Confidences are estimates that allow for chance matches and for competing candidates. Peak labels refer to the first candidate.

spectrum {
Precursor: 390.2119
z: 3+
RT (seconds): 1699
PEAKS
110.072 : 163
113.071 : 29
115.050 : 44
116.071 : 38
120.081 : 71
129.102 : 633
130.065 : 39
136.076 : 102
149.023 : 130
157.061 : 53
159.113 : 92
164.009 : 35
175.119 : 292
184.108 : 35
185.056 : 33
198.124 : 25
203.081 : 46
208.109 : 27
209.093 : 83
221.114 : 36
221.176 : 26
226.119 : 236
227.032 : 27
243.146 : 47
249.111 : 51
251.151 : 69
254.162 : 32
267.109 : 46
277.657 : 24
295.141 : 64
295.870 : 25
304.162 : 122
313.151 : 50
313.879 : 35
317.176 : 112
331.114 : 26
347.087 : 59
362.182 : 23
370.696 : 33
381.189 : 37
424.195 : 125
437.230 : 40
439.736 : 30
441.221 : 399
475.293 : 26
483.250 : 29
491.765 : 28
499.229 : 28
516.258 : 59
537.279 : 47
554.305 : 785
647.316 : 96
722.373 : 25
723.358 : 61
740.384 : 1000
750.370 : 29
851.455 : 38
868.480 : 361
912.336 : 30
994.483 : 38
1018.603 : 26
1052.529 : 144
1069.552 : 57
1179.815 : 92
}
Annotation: 175.12: y1; 304.16: y2; 441.22: y3; 221.11: y3²⁺; 554.31: y4; 277.66: y4²⁺; 740.38: y5; 370.70: y5²⁺; 868.48: y6; 491.77: y7²⁺; 1069.55: y8; 424.20: y3-NH3; 537.28: y4-NH3; 722.37: y5-H2O; 723.36: y5-NH3; 362.18: y5-NH3²⁺; 851.46: y6-NH3; 483.25: y7-NH3²⁺; 1052.53: y8-NH3; 159.11: a2; 243.15: internal-NK; 251.15: internal-LH; 267.11: internal-HE; 437.23: internal-WLH; 516.26: internal-SNKW; 110.07: imm(H)
Candidates, best first:
  VSNKWLHER (secure, 99%)
Theoretical neutral mass: 1167.6149 Da | Precursor mass error: -0.9 ppm | Matched intensity: 61% | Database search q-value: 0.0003 | Protein's organism: Homo sapiens | Stretches of unproven order: none

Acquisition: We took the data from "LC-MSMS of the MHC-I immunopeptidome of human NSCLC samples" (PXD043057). organism=Homo sapiens. Recorded for this sample: material: lung tumor tissue; clinical group: non-small cell lung carcinoma; extract: MHC class I immunoprecipitation (W6/32), eluted peptides. The spectra come from peptides that were not subjected to protease digestion. Tandem mass spectra were obtained on orbitrap.